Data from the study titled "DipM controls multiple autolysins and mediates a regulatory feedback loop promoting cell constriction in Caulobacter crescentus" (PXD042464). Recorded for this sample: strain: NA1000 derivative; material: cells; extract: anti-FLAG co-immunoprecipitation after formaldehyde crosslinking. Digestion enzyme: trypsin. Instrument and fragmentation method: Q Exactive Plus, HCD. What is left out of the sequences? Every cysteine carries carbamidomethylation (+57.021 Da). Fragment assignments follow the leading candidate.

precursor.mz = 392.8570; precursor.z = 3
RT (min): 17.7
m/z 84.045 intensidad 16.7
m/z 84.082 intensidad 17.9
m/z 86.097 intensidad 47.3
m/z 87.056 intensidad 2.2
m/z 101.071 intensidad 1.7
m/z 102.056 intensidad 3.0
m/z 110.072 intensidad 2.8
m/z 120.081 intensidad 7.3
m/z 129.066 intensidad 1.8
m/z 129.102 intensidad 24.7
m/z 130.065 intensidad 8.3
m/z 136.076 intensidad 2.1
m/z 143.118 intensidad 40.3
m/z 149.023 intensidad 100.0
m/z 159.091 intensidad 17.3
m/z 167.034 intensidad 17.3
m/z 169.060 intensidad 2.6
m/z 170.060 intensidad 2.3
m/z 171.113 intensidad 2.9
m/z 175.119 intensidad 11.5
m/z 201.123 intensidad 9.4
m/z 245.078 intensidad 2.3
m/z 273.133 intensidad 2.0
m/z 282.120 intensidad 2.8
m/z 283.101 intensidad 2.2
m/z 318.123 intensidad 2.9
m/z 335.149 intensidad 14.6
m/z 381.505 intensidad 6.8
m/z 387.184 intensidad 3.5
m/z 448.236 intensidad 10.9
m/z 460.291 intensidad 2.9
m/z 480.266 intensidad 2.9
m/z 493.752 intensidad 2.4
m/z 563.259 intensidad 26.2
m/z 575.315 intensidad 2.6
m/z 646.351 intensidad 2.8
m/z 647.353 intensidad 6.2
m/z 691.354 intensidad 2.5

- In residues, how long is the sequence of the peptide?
  It contains 9 residues.

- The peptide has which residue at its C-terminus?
  It is arginine (R).

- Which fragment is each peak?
  84.045 is Q-NH3 immonium, 84.082 is K-NH3 immonium, 86.097 is L/I immonium, 87.056 is N immonium, 101.071 is a(1), 159.091 is W immonium, 169.060 is b(2)-NH3, 175.119 is y(1), 282.120 is b(3)-H2O, 283.101 is b(3)-NH3, 318.123 is y(2)-NH3, 335.149 is y(2), 387.184 is parent-NH3+++, 448.236 is y(3), 563.259 is y(4), 691.354 is y(5)

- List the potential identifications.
    QGNWKDLCR	99%

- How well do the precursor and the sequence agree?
  Theoretical m/z = 392.8575, thus error = -1.2 ppm.

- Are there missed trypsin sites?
  missed=1; after K5.

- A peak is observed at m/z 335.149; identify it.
  It is y(2) at m/z 335.149: the last 2 residues (CR), charge 1+.